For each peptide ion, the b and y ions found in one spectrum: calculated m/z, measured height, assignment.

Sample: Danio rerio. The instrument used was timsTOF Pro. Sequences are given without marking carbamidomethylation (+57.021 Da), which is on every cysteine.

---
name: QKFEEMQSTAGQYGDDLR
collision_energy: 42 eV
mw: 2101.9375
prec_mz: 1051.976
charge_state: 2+
mz: [288.203, 403.230, 404.229, 518.257, 533.272, 575.278, 662.314, 738.342, 793.355, 866.400, 921.413, 923.422, 994.459, 1008.445, 1095.506, 1109.493, 1182.539, 1310.597, 1441.638]
intensity: [96, 80, 100, 44, 18, 86, 40, 56, 18, 38, 40, 62, 60, 60, 80, 18, 90, 44, 18]
assignment: ["y2", "y3", "b3", "y4", "b4", "y5", "b5", "y6", "b6", "y7", "b7", "y8", "y9", "b8", "y10", "b9", "y11", "y12", "y13"]

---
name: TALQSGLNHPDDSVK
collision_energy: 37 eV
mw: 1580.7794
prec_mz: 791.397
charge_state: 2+
mz: [286.176, 333.213, 414.235, 660.320, 785.415, 797.379, 911.422, 922.474]
intensity: [55, 20, 75, 100, 24, 20, 18, 49]
assignment: ["b3", "y3", "b4", "y6", "b8", "y7", "y8", "b9"]

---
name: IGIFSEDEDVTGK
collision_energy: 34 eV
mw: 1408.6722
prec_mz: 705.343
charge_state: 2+
mz: [284.197, 305.182, 404.250, 431.265, 518.297, 519.277, 647.340, 648.320, 762.367, 763.347, 891.409, 892.389, 979.421, 1006.436, 1105.505, 1126.490, 1206.552, 1239.574, 1296.595]
intensity: [53, 93, 49, 85, 19, 12, 29, 46, 29, 100, 39, 43, 97, 9, 9, 44, 12, 21, 11]
assignment: ["b3", "y3", "y4", "b4", "b5", "y5", "b6", "y6", "b7", "y7", "b8", "y8", "y9", "b9", "b10", "y10", "b11", "y11", "y12"]

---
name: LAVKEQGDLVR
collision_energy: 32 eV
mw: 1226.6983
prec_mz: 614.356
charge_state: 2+
mz: [274.187, 284.197, 387.271, 412.292, 502.298, 541.334, 559.320, 669.393, 687.378, 726.414, 816.421, 841.441, 944.516, 1043.584, 1053.594, 1114.621]
intensity: [19, 33, 100, 5, 12, 14, 58, 14, 62, 22, 77, 19, 27, 18, 7, 9]
assignment: ["y2", "b3", "y3", "b4", "y4", "b5", "y5", "b6", "y6", "b7", "y7", "b8", "y8", "y9", "b10", "y10"]